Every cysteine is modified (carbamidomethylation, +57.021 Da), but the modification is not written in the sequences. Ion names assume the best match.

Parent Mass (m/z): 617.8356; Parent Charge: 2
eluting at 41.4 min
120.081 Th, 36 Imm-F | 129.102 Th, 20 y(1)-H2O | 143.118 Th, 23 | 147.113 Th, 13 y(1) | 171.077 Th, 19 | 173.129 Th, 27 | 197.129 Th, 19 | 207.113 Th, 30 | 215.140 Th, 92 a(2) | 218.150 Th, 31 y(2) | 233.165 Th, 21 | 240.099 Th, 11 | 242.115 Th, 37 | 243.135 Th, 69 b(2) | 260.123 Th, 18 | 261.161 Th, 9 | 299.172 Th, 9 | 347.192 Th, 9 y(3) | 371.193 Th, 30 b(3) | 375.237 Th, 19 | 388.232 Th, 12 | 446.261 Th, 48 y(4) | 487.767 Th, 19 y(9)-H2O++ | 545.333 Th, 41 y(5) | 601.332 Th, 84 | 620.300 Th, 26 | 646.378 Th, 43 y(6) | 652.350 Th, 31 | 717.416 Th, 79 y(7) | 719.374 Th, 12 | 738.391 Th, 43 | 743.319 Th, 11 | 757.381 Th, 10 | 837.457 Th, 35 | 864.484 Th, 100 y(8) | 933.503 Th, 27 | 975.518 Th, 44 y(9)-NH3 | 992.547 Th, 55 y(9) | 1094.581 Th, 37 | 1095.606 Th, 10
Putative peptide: LEQFATVVEAK
ID confidence: secure, 99%
Other contenders: none found
PTMs: none
Monoisotopic mass: 1233.6605 Da
From protein: Very long-chain specific acyl-CoA dehydrogenase, mitochondrial (ACADVL, P49748)
Position in protein: 540-550
Protein's organism: Homo sapiens

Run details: The sample was taken from Homo sapiens. Fragmentation mode: HCD.